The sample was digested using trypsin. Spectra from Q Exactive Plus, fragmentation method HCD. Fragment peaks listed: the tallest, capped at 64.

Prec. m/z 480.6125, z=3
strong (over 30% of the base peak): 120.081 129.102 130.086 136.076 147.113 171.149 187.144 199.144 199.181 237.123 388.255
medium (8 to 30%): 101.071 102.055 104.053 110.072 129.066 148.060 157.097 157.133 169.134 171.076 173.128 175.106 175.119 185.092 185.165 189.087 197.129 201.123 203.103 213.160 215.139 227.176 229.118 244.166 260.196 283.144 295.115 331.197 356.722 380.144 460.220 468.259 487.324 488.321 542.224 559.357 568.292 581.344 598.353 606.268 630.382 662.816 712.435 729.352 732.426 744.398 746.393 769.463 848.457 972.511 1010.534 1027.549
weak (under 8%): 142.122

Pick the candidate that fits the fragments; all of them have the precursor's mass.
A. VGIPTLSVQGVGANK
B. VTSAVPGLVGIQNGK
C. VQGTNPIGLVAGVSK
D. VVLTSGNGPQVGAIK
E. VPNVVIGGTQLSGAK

Result: D, VVLTSGNGPQVGAIK.

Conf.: 99%
Fragment assignments: 171.149 -> a2; 130.086 -> y1-NH3; 199.144 -> b2; 147.113 -> y1; 129.102 -> y1-H2O; 388.255 -> y4; 487.324 -> y5; 356.722 -> y7++; 244.166 -> y5++; 712.435 -> y7; 260.196 -> y2; 1010.534 -> y11-NH3; 101.071 -> immonium Q; 769.463 -> y8; 598.353 -> y6-NH3; 1027.549 -> y11